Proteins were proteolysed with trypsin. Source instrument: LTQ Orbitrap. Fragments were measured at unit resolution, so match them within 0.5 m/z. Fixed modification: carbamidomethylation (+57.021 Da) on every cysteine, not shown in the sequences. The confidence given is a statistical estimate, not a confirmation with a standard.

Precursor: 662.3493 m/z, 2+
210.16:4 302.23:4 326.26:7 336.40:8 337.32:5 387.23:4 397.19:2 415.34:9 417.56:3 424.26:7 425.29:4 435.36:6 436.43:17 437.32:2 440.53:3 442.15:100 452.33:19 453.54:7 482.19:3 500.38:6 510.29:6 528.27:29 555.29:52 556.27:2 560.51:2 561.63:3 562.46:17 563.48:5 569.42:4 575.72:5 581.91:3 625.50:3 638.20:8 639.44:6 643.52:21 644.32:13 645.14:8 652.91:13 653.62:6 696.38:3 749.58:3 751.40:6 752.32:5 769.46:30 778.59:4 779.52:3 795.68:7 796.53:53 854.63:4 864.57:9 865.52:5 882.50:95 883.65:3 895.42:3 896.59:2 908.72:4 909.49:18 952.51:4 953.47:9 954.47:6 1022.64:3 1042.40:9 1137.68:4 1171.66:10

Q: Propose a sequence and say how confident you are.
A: GEDLIQILCEK(+6.02), confident

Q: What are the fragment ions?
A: b3 (302.23), a4 (387.23), b4-H2O (397.19), b4 (415.34), y3-H2O (424.26), y3 (442.15), b5-H2O (510.29), b5 (528.27), y4 (555.29), y4 isotope (556.27), y9++ (569.42), b6-H2O (638.20), b7-H2O (751.40), b7 (769.46), y6 (796.53), b8-H2O (864.57), b8 (882.50), b8 isotope (883.65), y7 (909.49), y8 (1022.64), b9 (1042.40), y9 (1137.68), b10 (1171.66)

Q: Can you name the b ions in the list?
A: b3, b4, b5, b7, b8, b9 and b10.

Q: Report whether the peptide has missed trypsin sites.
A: Zero missed sites.

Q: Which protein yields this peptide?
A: Hematopoietic progenitor cell antigen CD34 (Cd34, Q64314), residues 204 to 214.